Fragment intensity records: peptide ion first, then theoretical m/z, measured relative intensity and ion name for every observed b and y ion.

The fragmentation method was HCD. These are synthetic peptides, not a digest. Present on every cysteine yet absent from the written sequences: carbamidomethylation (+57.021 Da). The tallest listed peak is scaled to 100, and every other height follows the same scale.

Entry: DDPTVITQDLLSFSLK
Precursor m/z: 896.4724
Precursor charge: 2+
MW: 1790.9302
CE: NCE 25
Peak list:
pic 147.113 intensité 4.1 y1
pic 231.061 intensité 1.8 b2
pic 260.197 intensité 3.1 y2
pic 328.114 intensité 4.3 b3
pic 347.229 intensité 12.9 y3
pic 429.162 intensité 20.0 b4
pic 494.297 intensité 9.7 y4
pic 525.795 intensité 0.2 y9++
pic 528.230 intensité 40.4 b5
pic 576.319 intensité 0.4 y10++
pic 581.329 intensité 23.3 y5
pic 632.861 intensité 0.6 y11++
pic 641.314 intensité 35.7 b6
pic 682.395 intensité 0.8 y12++
pic 694.413 intensité 8.4 y6
pic 742.362 intensité 9.1 b7
pic 781.445 intensité 75.8 y14++
pic 807.497 intensité 6.2 y7
pic 838.959 intensité 1.1 y15++
pic 870.420 intensité 2.9 b8
pic 922.524 intensité 15.6 y8
pic 985.447 intensité 2.0 b9
pic 1050.583 intensité 21.6 y9
pic 1098.531 intensité 4.8 b10
pic 1151.631 intensité 86.0 y10
pic 1211.615 intensité 4.1 b11
pic 1264.715 intensité 100.0 y11
pic 1298.647 intensité 1.2 b12
pic 1363.783 intensité 14.6 y12
pic 1464.831 intensité 4.6 y13
pic 1561.884 intensité 1.5 y14
END

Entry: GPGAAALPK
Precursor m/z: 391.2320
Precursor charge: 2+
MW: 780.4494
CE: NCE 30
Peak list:
pic 147.113 intensité 8.0 y1
pic 155.081 intensité 37.0 b2
pic 212.103 intensité 16.6 b3
pic 244.166 intensité 79.2 y2
pic 283.140 intensité 9.9 b4
pic 285.684 intensité 0.6 y6++
pic 314.195 intensité 0.6 y7++
pic 354.177 intensité 4.3 b5
pic 357.250 intensité 7.0 y3
pic 362.721 intensité 80.6 y8++
pic 425.214 intensité 3.7 b6
pic 428.287 intensité 9.0 y4
pic 499.324 intensité 28.9 y5
pic 538.298 intensité 5.0 b7
pic 570.361 intensité 13.4 y6
pic 627.382 intensité 100.0 y7
pic 635.351 intensité 0.9 b8
END

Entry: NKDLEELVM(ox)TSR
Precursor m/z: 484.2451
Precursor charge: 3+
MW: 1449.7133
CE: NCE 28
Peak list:
pic 175.119 intensité 4.3 y1
pic 243.145 intensité 3.4 b2
pic 255.621 intensité 6.6 y4++
pic 262.151 intensité 6.1 y2
pic 300.653 intensité 2.2 b5++
pic 305.155 intensité 20.5 y5++
pic 358.172 intensité 4.4 b3
pic 361.697 intensité 6.2 y6++
pic 363.199 intensité 31.1 y3
pic 365.174 intensité 8.2 b6++
pic 421.716 intensité 5.5 b7++
pic 426.218 intensité 0.7 y7++
pic 471.251 intensité 8.1 b8++
pic 471.256 intensité 8.1 b4
pic 510.234 intensité 100.0 y4
pic 600.299 intensité 14.9 b5
pic 609.302 intensité 53.8 y5
pic 668.842 intensité 1.0 y11++
pic 722.387 intensité 10.4 y6
pic 729.341 intensité 59.3 b6
pic 842.425 intensité 40.3 b7
pic 851.429 intensité 3.6 y7
pic 941.494 intensité 4.3 b8
END

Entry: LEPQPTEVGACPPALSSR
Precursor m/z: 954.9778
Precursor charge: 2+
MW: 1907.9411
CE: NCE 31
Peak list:
pic 175.119 intensité 3.9 y1
pic 243.134 intensité 7.8 b2
pic 262.151 intensité 2.3 y2
pic 340.187 intensité 1.4 b3
pic 349.183 intensité 7.1 y3
pic 462.267 intensité 3.3 y4
pic 468.245 intensité 3.0 b4
pic 630.357 intensité 5.6 y6
pic 666.346 intensité 1.3 b6
pic 721.359 intensité 30.1 y14++
pic 727.410 intensité 59.0 y7
pic 785.388 intensité 1.8 y15++
pic 833.914 intensité 19.6 y16++
pic 887.440 intensité 21.6 y8
pic 894.457 intensité 1.5 b8
pic 958.477 intensité 11.6 y9
pic 1015.499 intensité 70.5 y10
pic 1114.567 intensité 30.4 y11
pic 1243.610 intensité 14.8 y12
pic 1344.658 intensité 9.3 y13
pic 1441.710 intensité 100.0 y14
pic 1569.769 intensité 2.3 y15
pic 1666.822 intensité 5.0 y16
END

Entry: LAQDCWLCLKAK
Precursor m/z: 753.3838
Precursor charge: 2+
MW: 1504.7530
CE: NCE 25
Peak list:
pic 147.113 intensité 11.3 y1
pic 185.128 intensité 14.8 b2
pic 218.150 intensité 27.7 y2
pic 313.187 intensité 15.3 b3
pic 346.245 intensité 21.1 y3
pic 428.214 intensité 20.0 b4
pic 459.329 intensité 13.0 y4
pic 539.780 intensité 7.6 y8++
pic 588.245 intensité 5.1 b5
pic 597.294 intensité 6.4 y9++
pic 619.360 intensité 31.3 y5
pic 644.812 intensité 0.8 b10++
pic 661.323 intensité 100.0 y10++
pic 680.331 intensité 4.7 b11++
pic 696.842 intensité 66.8 y11++
pic 732.444 intensité 25.8 y6
pic 774.324 intensité 9.3 b6
pic 887.408 intensité 7.8 b7
pic 918.523 intensité 22.8 y7
pic 1047.439 intensité 7.1 b8
pic 1078.554 intensité 35.7 y8
pic 1160.523 intensité 8.0 b9
pic 1193.581 intensité 49.0 y9
pic 1288.618 intensité 6.7 b10
pic 1321.639 intensité 15.4 y10
pic 1359.655 intensité 7.8 b11
pic 1392.676 intensité 2.2 y11
END

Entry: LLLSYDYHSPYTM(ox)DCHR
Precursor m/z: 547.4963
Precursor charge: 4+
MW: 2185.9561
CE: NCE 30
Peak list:
pic 156.593 intensité 1.3 y2++
pic 175.119 intensité 19.5 y1
pic 227.175 intensité 93.2 b2
pic 236.608 intensité 7.7 y3++
pic 294.121 intensité 1.7 y4++
pic 312.178 intensité 8.8 y2
pic 340.259 intensité 2.5 b3
pic 365.816 intensité 2.7 y8+++
pic 367.639 intensité 3.0 y5++
pic 418.163 intensité 14.4 y6++
pic 440.513 intensité 2.9 y10+++
pic 472.209 intensité 29.2 y3
pic 494.868 intensité 5.8 y11+++
pic 533.210 intensité 2.5 y12+++
pic 548.221 intensité 22.0 y8++
pic 587.235 intensité 25.1 y4
pic 587.565 intensité 19.3 y13+++
pic 591.737 intensité 29.4 y9++
pic 616.575 intensité 42.4 y14+++
pic 654.270 intensité 29.5 y15+++
pic 660.266 intensité 35.7 y10++
pic 734.271 intensité 17.5 y5
pic 741.798 intensité 30.4 y11++
pic 799.312 intensité 42.7 y12++
pic 835.319 intensité 22.7 y6
pic 868.445 intensité 8.3 b7
pic 880.843 intensité 50.7 y13++
pic 924.359 intensité 100.0 y14++
pic 980.901 intensité 7.4 y15++
pic 998.382 intensité 3.3 y7
pic 1095.435 intensité 51.4 y8
pic 1182.467 intensité 26.7 y9
END

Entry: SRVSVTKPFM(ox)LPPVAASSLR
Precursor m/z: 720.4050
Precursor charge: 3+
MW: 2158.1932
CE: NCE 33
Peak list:
pic 175.119 intensité 11.0 y1
pic 244.140 intensité 3.6 b2
pic 400.735 intensité 8.3 y8++
pic 428.256 intensité 3.4 b8++
pic 449.261 intensité 64.4 y9++
pic 462.267 intensité 2.0 y4
pic 501.790 intensité 3.6 b9++
pic 529.309 intensité 12.5 b5
pic 533.304 intensité 3.0 y5
pic 575.308 intensité 5.1 b10++
pic 604.341 intensité 10.4 y6
pic 630.357 intensité 9.7 b6
pic 631.850 intensité 13.3 b11++
pic 680.376 intensité 4.1 b12++
pic 701.382 intensité 2.5 y13++
pic 703.410 intensité 4.7 y7
pic 758.452 intensité 24.0 b7
pic 765.429 intensité 2.6 y14++
pic 800.462 intensité 36.5 y8
pic 855.505 intensité 4.1 b8
pic 897.515 intensité 100.0 y9
pic 1010.599 intensité 13.5 y10
pic 1149.609 intensité 2.4 b10
pic 1157.635 intensité 2.9 y11
pic 1262.693 intensité 4.6 b11
END

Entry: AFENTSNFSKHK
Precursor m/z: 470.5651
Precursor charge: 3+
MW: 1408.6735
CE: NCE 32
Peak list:
pic 147.113 intensité 42.3 y1
pic 219.113 intensité 90.0 b2
pic 250.153 intensité 1.2 y4++
pic 284.172 intensité 77.0 y2
pic 323.687 intensité 2.8 y5++
pic 348.155 intensité 4.7 b3
pic 380.709 intensité 7.4 y6++
pic 412.267 intensité 12.9 y3
pic 424.225 intensité 19.6 y7++
pic 474.749 intensité 44.8 y8++
pic 499.299 intensité 38.7 y4
pic 531.770 intensité 72.9 y9++
pic 563.246 intensité 1.7 b5
pic 596.291 intensité 100.0 y10++
pic 646.367 intensité 32.5 y5
pic 669.826 intensité 25.8 y11++
pic 760.410 intensité 30.7 y6
pic 847.442 intensité 50.1 y7
pic 948.490 intensité 27.2 y8
pic 1062.533 intensité 8.6 y9
END

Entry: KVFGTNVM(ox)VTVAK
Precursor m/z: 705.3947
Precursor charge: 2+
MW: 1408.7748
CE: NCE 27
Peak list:
pic 147.113 intensité 20.0 y1
pic 218.150 intensité 34.5 y2
pic 228.171 intensité 32.6 b2
pic 317.218 intensité 11.3 y3
pic 375.239 intensité 13.8 b3
pic 418.266 intensité 16.5 y4
pic 432.261 intensité 4.5 b4
pic 447.231 intensité 2.1 b8++
pic 489.768 intensité 1.5 y9++
pic 496.765 intensité 2.1 b9++
pic 517.334 intensité 4.9 y5
pic 533.308 intensité 6.5 b5
pic 547.289 intensité 12.2 b10++
pic 591.813 intensité 18.5 y11++
pic 596.823 intensité 3.6 b11++
pic 632.342 intensité 5.7 b12++
pic 641.347 intensité 7.6 y12++
pic 647.351 intensité 1.9 b6
pic 664.370 intensité 18.2 y6
pic 746.420 intensité 7.6 b7
pic 763.438 intensité 8.1 y7
pic 877.481 intensité 13.1 y8
pic 893.455 intensité 5.0 b8
pic 978.529 intensité 10.2 y9
pic 992.523 intensité 9.7 b9
pic 1035.550 intensité 44.2 y10
pic 1093.571 intensité 9.6 b10
pic 1182.619 intensité 100.0 y11
pic 1192.639 intensité 16.5 b11
pic 1263.677 intensité 14.8 b12
pic 1281.687 intensité 27.9 y12
END

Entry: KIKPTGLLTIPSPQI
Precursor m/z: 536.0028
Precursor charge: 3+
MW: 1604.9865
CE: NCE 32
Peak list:
pic 132.102 intensité 48.8 y1
pic 242.186 intensité 13.3 b2
pic 260.160 intensité 13.4 y2
pic 284.694 intensité 0.3 b5++
pic 357.213 intensité 100.0 y3
pic 369.747 intensité 7.8 b7++
pic 370.281 intensité 7.6 b3
pic 426.289 intensité 12.1 b8++
pic 444.245 intensité 4.7 y4
pic 467.334 intensité 1.4 b4
pic 476.813 intensité 37.5 b9++
pic 533.355 intensité 42.0 b10++
pic 541.298 intensité 21.2 y5
pic 568.382 intensité 3.7 b5
pic 581.882 intensité 6.5 b11++
pic 625.398 intensité 28.4 b12++
pic 625.403 intensité 28.4 b6
pic 654.382 intensité 2.2 y6
pic 673.924 intensité 2.2 b13++
pic 737.953 intensité 6.0 b14++
pic 738.487 intensité 15.8 b7
pic 851.571 intensité 10.0 b8
pic 952.619 intensité 19.3 b9
pic 1065.703 intensité 29.1 b10
pic 1249.788 intensité 1.3 b12
END

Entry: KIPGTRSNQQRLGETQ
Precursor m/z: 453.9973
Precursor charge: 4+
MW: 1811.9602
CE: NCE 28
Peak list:
pic 147.076 intensité 100.0 y1
pic 242.186 intensité 53.4 b2
pic 248.124 intensité 21.0 y2
pic 249.158 intensité 2.6 b5++
pic 422.906 intensité 9.5 b11+++
pic 427.746 intensité 4.0 b8++
pic 460.600 intensité 5.6 b12+++
pic 479.608 intensité 15.7 b13+++
pic 522.622 intensité 64.0 b14+++
pic 524.601 intensité 7.9 y14+++
pic 537.270 intensité 5.9 y9++
pic 556.304 intensité 75.9 b15+++
pic 783.429 intensité 4.7 b14++
END